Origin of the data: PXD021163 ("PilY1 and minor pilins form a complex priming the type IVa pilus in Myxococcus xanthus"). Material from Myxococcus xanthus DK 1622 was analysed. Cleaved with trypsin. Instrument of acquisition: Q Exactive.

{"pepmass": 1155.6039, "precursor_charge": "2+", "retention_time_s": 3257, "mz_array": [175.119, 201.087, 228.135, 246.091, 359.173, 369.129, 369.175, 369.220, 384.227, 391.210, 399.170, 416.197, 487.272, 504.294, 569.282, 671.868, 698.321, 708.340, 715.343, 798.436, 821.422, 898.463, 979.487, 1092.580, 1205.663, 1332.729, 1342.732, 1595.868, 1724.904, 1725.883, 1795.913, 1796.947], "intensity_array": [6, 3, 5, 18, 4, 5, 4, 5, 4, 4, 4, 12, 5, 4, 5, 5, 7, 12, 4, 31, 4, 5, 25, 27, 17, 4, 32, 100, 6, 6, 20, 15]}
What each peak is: 175.12 (y1); 201.09 (internal AE); 228.14 (internal NL); 246.09 (b2); 359.17 (b3); 384.23 (internal NLGV); 391.21 (internal PGVH); 399.17 (b4-NH3); 416.20 (b4); 504.29 (internal PGVHL); 569.28 (b6-NH3); 671.87 (y12²⁺); 698.32 (b7-NH3); 708.34 (y6); 715.34 (b7); 798.44 (y15²⁺); 821.42 (y7); 979.49 (y9); 1092.58 (y10); 1205.66 (y11); 1342.73 (y12); 1595.87 (y15); 1724.90 (y16)
Candidate: MNLGVAEPGVHLLGTLGQYGQR [confident]
Mods: none
Formula: C101H164N30O30S
Calculated monoisotopic mass: 2309.1950 Da
Error: -0.8 ppm
Bond coverage: 12 of 21
Protein: TonB-dependent receptor (MXAN_7331, Q1CVX9)
Species: Myxococcus xanthus
Measured neutral mass: 2309.193 Da
Order not fixed by the main ion series: M1-N2, V5-A6, P8-V10, G14-T15, G17-Q21